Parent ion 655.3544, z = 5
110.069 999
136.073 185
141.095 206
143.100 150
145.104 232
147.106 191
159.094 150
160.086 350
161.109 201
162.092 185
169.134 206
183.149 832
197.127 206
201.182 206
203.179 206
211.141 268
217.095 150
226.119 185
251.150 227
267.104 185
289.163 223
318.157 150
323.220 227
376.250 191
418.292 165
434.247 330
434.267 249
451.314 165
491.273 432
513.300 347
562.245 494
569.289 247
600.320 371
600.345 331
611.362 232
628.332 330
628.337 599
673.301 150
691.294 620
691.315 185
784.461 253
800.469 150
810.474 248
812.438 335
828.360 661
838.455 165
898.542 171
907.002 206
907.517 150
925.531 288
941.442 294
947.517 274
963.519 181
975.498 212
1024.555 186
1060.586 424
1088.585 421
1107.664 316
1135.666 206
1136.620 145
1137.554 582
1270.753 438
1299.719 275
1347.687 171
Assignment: (itraq8)-EGHPIYPQLRPGYIPIPVLHEGSENR, 0.90
Modified residues: an iTRAQ 8-plex tag on the N-terminus
Molecular formula: C142[13C]7H230N41[15N]O41
Precursor mass error: -1.6 ppm
Explained intensity: 37%
Protein match: BAG family molecular chaperone regulator 3 (Bag3, Q9JLV1)
Protein's organism: Mus musculus
Measured neutral mass: 3271.736 Da
Order not shown by the fragments: P4-Y6, P7-G12, P15-I16, P17-V18, E21-E24, N25-R26
Ions assigned: imm H (110.069) | imm Y (136.073) | y2+ (289.163) | b1+ (434.247) | b2+ (491.273) | y10++ (569.289) | a3+ (600.345) | b3+ (628.337) | y6-H2O+ (673.301) | y6+ (691.294) | y14++ (812.438) | y7+ (828.360) | b13++ (907.002) | y8+ (941.442) | b14++ (963.519) | y20++ (1136.620) | y10+ (1137.554) | y12+ (1347.687)

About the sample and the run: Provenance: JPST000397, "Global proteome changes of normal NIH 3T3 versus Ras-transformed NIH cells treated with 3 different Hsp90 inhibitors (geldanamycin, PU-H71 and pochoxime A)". Organism(s): Mus musculus. For digestion, trypsin was used. The spectra were recorded on TripleTOF 5600.